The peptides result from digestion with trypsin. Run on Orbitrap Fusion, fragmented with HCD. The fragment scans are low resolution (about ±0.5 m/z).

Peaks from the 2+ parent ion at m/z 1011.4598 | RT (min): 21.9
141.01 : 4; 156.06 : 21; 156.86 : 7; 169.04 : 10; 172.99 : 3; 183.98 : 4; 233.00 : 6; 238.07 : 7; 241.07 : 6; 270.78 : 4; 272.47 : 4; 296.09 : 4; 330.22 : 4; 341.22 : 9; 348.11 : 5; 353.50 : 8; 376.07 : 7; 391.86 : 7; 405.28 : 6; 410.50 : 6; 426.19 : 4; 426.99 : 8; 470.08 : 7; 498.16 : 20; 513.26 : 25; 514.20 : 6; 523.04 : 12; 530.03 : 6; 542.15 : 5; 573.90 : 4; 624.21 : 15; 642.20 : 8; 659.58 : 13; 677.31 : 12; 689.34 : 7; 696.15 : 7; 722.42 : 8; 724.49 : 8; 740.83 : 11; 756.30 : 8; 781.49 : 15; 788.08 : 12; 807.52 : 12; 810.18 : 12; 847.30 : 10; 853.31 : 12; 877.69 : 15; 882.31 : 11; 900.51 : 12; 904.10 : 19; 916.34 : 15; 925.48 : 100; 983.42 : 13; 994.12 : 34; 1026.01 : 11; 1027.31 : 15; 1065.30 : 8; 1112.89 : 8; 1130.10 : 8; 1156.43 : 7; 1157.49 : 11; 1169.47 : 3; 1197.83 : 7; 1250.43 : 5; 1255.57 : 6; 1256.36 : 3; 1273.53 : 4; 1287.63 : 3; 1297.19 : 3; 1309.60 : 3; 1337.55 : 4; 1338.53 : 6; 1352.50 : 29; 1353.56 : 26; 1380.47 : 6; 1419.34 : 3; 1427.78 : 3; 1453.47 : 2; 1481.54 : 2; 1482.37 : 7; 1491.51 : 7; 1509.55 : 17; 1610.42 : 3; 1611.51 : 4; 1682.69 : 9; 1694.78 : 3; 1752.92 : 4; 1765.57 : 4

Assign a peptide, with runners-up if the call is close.
TAPAAEEPVEKQEEPMEH
Assignment confidence: 99%

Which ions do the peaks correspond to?
925.48 y16++
1352.50 y11+
1353.56 y11+ iso1
513.26 y4+ or a6+
156.06 y1+
1509.55 b14+
1027.31 y8+
916.34 y16-H2O++
624.21 y5-H2O+
523.04 b6-H2O+
677.31 y11++
882.31 y7-NH3+
341.22 b4+
642.20 y5+
1491.51 b14-H2O+
1156.43 y9+
1255.57 y10+
1380.47 b13+
172.99 b2+

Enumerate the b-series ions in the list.
b2, b4, b13 and b14.

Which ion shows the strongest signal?
m/z 925.48 represents y16++, namely the last 16 residues (PAAEEPVEKQEEPMEH), charge 2+.